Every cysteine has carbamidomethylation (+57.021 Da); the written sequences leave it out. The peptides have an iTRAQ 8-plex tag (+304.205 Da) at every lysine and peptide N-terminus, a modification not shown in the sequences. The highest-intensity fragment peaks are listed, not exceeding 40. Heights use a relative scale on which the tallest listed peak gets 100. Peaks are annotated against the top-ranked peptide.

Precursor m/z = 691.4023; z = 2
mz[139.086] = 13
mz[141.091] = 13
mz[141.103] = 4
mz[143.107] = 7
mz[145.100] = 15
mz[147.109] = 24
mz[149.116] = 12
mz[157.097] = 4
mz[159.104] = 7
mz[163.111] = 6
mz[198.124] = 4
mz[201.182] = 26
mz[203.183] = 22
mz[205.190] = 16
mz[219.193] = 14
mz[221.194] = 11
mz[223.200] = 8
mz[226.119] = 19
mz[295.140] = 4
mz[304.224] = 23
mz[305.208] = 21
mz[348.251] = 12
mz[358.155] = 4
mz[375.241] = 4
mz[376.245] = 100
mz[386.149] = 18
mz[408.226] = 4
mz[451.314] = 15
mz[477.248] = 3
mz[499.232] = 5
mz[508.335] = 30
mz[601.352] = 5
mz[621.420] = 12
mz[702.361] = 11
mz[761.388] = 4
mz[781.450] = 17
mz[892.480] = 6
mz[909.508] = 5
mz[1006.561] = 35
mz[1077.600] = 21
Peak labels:
198.124 PQ-CO internal
226.119 PQ internal
305.208 tag ion
348.251 a1+
376.245 b1+
386.149 PQC internal
451.314 y1+
499.232 PQCL internal
508.335 y2+
601.352 b3+
621.420 y3+
761.388 b4+
781.450 y4+
892.480 y5-NH3+
909.508 y5+
1006.561 y6+
Sequences that fit: {"APQCLGK": 0.99}
Theoretical neutral mass: 1380.8009 Da
Mass error: -7.8 ppm
Bonds covered: 6 of 6

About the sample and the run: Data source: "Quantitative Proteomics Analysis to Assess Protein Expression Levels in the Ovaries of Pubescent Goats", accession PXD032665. The sample was taken from Capra hircus. Sample details: strain: Anhui white goat; material: ovary; itraq mix: prepubertal and pubertal ovaries. Peptides were generated by digestion with trypsin. The data come from Q Exactive HF.